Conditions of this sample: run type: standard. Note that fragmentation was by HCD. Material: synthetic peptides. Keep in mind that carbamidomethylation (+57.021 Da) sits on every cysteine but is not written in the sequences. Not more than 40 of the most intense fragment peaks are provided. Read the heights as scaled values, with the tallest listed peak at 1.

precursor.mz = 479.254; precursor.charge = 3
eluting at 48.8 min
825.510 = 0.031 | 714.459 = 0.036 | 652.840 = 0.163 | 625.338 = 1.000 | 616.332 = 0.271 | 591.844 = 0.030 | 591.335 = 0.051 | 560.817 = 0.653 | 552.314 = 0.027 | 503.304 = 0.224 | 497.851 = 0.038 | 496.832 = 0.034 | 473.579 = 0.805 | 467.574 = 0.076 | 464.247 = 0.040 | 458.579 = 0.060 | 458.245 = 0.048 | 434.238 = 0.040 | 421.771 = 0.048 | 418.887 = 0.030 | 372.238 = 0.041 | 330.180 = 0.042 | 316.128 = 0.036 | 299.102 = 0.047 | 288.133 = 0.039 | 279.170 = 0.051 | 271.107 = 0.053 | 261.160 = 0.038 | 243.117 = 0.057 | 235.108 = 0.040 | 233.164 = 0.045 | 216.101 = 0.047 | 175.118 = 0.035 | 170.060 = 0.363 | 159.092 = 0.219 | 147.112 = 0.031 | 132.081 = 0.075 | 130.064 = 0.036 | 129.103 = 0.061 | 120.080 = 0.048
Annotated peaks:
175.12	y1 +R
372.24	y5²⁺
421.77	y6²⁺ +V
503.30	y7²⁺ +Y
560.82	y8²⁺ +D
625.34	y9²⁺ +E
316.13	b2 +WE
825.51	y6-NH3
616.33	y9-H2O²⁺
288.13	a2
473.58	prec-NH3³⁺
159.09	imm W
Plausible peptides:
1. WEDYVLRLWR	0.99
Mods: none; Calculated mass: 1434.7408 Da; Explained intensity: 67%; Precursor neutral mass: 1434.740 Da; Residues the ladder does not order: L6-W9